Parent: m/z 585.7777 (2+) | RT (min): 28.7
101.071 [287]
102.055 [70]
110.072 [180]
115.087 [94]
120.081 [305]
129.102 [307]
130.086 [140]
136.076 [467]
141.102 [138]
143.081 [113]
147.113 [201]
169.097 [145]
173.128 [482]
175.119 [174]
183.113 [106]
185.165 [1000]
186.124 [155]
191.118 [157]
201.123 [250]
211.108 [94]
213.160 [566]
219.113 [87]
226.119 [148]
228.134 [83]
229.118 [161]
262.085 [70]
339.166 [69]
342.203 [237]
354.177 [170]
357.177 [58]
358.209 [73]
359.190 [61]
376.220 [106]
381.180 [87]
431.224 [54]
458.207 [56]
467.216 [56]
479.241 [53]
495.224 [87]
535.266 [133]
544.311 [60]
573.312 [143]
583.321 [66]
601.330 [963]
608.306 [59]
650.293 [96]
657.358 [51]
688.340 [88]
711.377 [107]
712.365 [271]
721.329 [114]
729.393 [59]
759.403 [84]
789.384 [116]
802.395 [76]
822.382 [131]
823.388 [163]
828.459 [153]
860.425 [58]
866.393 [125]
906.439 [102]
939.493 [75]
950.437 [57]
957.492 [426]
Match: SLM[Oxidation]NTLNSM[Oxidation]K
Estimated confidence: probable, 90%
Calculated monoisotopic mass: 1169.5420 Da | Error: -1.0 ppm
Annotated peaks:
101.071 [287] (n/a)
102.055 [70] (n/a)
110.072 [180] (n/a)
115.087 [94] (n/a)
120.081 [305] (n/a)
129.102 [307] (y(1)-H2O)
130.086 [140] (y(1)-NH3)
136.076 [467] (n/a)
141.102 [138] (n/a)
143.081 [113] (n/a)
147.113 [201] (y(1))
169.097 [145] (n/a)
173.128 [482] (a(2))
175.119 [174] (n/a)
183.113 [106] (b(2)-H2O)
185.165 [1000] (n/a)
186.124 [155] (n/a)
191.118 [157] (n/a)
201.123 [250] (b(2))
211.108 [94] (n/a)
213.160 [566] (n/a)
219.113 [87] (n/a)
226.119 [148] (n/a)
228.134 [83] (n/a)
229.118 [161] (n/a)
262.085 [70] (n/a)
339.166 [69] (n/a)
342.203 [237] (n/a)
354.177 [170] (n/a)
357.177 [58] (n/a)
358.209 [73] (n/a)
359.190 [61] (n/a)
376.220 [106] (n/a)
381.180 [87] (y(3))
431.224 [54] (y(4)-CH4SO)
458.207 [56] (n/a)
467.216 [56] (n/a)
479.241 [53] (n/a)
495.224 [87] (y(4))
535.266 [133] (n/a)
544.311 [60] (y(5)-CH4SO)
573.312 [143] (n/a)
583.321 [66] (n/a)
601.330 [963] (n/a)
608.306 [59] (y(5))
650.293 [96] (n/a)
657.358 [51] (n/a)
688.340 [88] (n/a)
711.377 [107] (n/a)
712.365 [271] (n/a)
721.329 [114] (n/a)
729.393 [59] (n/a)
759.403 [84] (y(7)-CH4SO)
789.384 [116] (n/a)
802.395 [76] (n/a)
822.382 [131] (n/a)
823.388 [163] (n/a)
828.459 [153] (n/a)
860.425 [58] (n/a)
866.393 [125] (n/a)
906.439 [102] (y(8)-CH4SO)
939.493 [75] (n/a)
950.437 [57] (n/a)
957.492 [426] (n/a)

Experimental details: Source organism: Drosophila melanogaster. Cleaved with trypsin. Instrument = Q Exactive; fragmentation = HCD.